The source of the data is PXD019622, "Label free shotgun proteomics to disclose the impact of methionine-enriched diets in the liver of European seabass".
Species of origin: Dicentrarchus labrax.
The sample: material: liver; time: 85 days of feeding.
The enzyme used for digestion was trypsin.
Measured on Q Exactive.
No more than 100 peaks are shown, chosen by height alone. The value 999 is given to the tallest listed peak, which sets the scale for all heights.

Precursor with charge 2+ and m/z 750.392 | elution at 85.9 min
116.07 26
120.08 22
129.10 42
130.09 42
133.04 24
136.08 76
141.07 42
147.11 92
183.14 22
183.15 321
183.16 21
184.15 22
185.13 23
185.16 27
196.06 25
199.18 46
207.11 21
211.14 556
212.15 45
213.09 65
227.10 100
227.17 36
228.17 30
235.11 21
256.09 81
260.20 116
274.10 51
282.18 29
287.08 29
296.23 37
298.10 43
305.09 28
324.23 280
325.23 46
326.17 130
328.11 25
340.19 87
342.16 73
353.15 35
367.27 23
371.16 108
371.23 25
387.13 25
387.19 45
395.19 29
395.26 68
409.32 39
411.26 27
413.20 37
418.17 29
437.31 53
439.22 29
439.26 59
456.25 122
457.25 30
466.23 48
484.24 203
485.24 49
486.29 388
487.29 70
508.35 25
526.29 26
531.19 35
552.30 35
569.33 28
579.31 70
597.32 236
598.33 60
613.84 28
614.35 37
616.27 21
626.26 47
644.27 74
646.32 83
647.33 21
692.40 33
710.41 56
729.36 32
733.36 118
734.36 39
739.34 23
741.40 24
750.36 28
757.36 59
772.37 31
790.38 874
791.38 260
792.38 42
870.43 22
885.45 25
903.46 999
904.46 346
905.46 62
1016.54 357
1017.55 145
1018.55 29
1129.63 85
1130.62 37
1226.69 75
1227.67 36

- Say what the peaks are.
  147.11 y1 +K; 260.20 y2 +I; 486.29 y4 +PE; 646.32 y5 +C[Carbamidomethyl]; 733.36 y6 +S; 790.38 y7 +G; 903.46 y8 +L; 1016.54 y9 +I; 1129.63 y10 +L; 1226.69 y11 +P; 613.84 y11^2; 274.10 b3 +ASD; 371.16 b4 +P; 484.24 b5 +L; 597.32 b6 +I; 710.41 b7 +L; 129.10 y1-18; 130.09 y1-17; 371.23 y3-18; 772.37 y7-18; 885.45 y8-18; 141.07 b2-18; 256.09 b3-18; 353.15 b4-18; 466.23 b5-18; 579.31 b6-18; 692.40 b7-18; 456.25 a5; 569.33 a6; 183.15 internal-PL-28; 199.18 internal-LI-28; 211.14 internal-PL; 213.09 internal-DP; 227.10 internal-PE; 227.17 internal-LI; 287.08 internal-GSC[Carbamidomethyl]-18; 305.09 internal-GSC[Carbamidomethyl]; 324.23 internal-PLI; 326.17 internal-DPL; 340.19 internal-PEI; 387.13 internal-C[Carbamidomethyl]PE; 413.20 internal-SDPL; 418.17 internal-LGSC[Carbamidomethyl]; 437.31 internal-PLIL; 439.26 internal-DPLI; 133.04 C(cam) immonium; 184.15 internal-PL-28+i; 212.15 internal-PL+i; 325.23 internal-PLI+i; 457.25 a5+i; 485.24 b5+i; 487.29 y4+i; 598.33 b6+i; 614.35 y11^2+i; 647.33 y5+i; 734.36 y6+i; 791.38 y7+i; 792.38 y7+2i; 904.46 y8+i; 905.46 y8+2i; 1017.55 y9+i; 1018.55 y9+2i; 1130.62 y10+i

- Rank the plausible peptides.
  ASDPLILGSC[Carbamidomethyl]PEIK
Assignment confidence: 0.99

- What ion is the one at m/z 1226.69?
  The ion y11 accounts for m/z 1226.69: the last 11 residues (PLILGSCPEIK), charge 1+.

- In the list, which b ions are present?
  b3, b4, b5, b6 and b7.

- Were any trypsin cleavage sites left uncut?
  None present.

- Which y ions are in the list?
  y1, y2, y4, y5, y6, y7, y8, y9, y10 and y11.